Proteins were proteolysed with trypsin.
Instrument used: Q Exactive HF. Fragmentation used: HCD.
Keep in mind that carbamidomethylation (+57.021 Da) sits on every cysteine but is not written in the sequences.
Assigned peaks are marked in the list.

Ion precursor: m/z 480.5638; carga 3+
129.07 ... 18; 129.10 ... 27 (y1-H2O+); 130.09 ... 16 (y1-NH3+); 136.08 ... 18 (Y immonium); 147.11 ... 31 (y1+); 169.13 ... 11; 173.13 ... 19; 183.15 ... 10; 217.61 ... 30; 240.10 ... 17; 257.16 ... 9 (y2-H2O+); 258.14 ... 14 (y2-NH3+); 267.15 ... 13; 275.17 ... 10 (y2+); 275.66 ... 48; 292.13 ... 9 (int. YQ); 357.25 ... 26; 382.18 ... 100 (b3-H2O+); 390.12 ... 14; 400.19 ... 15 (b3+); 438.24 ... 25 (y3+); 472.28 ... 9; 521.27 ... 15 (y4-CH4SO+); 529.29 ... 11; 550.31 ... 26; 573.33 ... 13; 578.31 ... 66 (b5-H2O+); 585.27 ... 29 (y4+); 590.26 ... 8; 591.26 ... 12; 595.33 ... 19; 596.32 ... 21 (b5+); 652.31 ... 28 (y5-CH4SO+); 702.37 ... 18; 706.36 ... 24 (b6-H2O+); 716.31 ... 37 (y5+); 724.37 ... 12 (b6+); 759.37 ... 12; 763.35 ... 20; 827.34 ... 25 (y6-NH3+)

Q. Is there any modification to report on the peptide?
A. Yes, specifically oxidation on M8.

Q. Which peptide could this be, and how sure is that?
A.
  ENRPVQMM(ox)YQK	95%

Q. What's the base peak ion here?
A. The peak at m/z 382.18 comes from b3-H2O+, that is, the first 3 residues (ENR), charge 1+ after loss of water.

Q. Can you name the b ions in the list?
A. b3, b5 and b6.